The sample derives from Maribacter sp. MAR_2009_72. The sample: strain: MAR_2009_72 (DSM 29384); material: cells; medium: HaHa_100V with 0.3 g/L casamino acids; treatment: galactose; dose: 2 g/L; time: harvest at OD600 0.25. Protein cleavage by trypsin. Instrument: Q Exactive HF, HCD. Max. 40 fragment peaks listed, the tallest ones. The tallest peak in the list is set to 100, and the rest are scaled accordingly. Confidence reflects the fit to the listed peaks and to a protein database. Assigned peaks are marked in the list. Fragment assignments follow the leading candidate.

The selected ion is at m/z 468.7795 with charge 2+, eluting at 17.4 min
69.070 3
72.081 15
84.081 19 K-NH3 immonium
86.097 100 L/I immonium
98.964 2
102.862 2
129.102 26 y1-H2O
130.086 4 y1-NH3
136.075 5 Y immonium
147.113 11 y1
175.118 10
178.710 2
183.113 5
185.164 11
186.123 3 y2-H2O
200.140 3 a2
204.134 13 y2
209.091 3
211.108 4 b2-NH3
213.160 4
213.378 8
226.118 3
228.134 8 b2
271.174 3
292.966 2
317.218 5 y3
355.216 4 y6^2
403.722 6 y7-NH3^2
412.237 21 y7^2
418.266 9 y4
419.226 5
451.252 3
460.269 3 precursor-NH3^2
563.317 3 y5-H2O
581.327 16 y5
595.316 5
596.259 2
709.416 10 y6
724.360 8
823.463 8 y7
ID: INKYTLGK
Conf.: confident
Modifications: none
Monoisotopic mass: 935.5440 Da
Precursor error: +0.5 ppm
Measured neutral mass: 935.544 Da
Order taken from the database: none